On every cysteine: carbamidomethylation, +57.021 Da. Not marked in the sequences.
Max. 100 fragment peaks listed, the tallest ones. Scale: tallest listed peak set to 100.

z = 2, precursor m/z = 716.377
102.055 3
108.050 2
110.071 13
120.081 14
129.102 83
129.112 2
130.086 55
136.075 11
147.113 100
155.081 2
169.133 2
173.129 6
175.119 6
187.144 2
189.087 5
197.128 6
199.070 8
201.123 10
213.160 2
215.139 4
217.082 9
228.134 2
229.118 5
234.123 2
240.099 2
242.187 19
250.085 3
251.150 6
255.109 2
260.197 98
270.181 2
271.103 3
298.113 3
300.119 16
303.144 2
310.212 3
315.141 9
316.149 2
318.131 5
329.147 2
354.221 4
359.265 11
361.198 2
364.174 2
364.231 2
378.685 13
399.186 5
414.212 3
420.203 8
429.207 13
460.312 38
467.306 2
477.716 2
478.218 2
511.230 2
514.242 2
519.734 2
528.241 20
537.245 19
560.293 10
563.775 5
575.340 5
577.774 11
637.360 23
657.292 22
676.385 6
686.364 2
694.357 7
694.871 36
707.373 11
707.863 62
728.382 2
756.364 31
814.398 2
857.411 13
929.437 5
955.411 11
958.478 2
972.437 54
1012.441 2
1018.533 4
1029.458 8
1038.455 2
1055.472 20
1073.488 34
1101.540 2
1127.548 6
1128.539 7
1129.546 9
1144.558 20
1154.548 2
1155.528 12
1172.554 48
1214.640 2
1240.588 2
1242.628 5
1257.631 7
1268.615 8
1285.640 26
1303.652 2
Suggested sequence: [Carbamyl]-DRVNEVTDTVLK - about even, 60%; or none of these - about even, 40%
Measured neutral mass: 1430.739 Da
Ions assigned: y1 = 147.113, y2 = 260.197, y3 = 359.265, y4 = 460.312, y5 = 575.340, y6 = 676.385, y9 = 1018.533, y11²⁺ = 637.360, b2 = 315.141, b3 = 414.212, b5 = 657.292, b6 = 756.364, b6²⁺ = 378.685, b7 = 857.411, b7²⁺ = 429.207, b8 = 972.437, b9 = 1073.488, b9²⁺ = 537.245, b10 = 1172.554, b11 = 1285.640, y1-H2O = 129.102, y1-NH3 = 130.086, y2-H2O = 242.187, b2-NH3 = 298.113, b4-NH3 = 511.230, b7-H2O²⁺ = 420.203, b8-NH3 = 955.411, b8-H2O²⁺ = 477.716, b9-H2O = 1055.472, b9-H2O²⁺ = 528.241, b10-H2O = 1154.548, b10-NH3 = 1155.528, b10-H2O²⁺ = 577.774, b11-NH3 = 1268.615, a10 = 1144.558, precursor-H2O²⁺ = 707.373, precursor-NH3²⁺ = 707.863, int VT-CO = 173.129, int TD-CO = 189.087, int TD-H2O = 199.070, int VT = 201.123, int VL = 213.160, int TD = 217.082, int EV = 229.118, int TDT-H2O = 300.119, int VTD = 316.149, int TDT = 318.131, Imm-E = 102.055, Imm-R = 129.112

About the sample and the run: Sample from Nematostella vectensis. For digestion, trypsin was used. The measurements used Q Exactive as the mass spectrometer and HCD for fragmentation.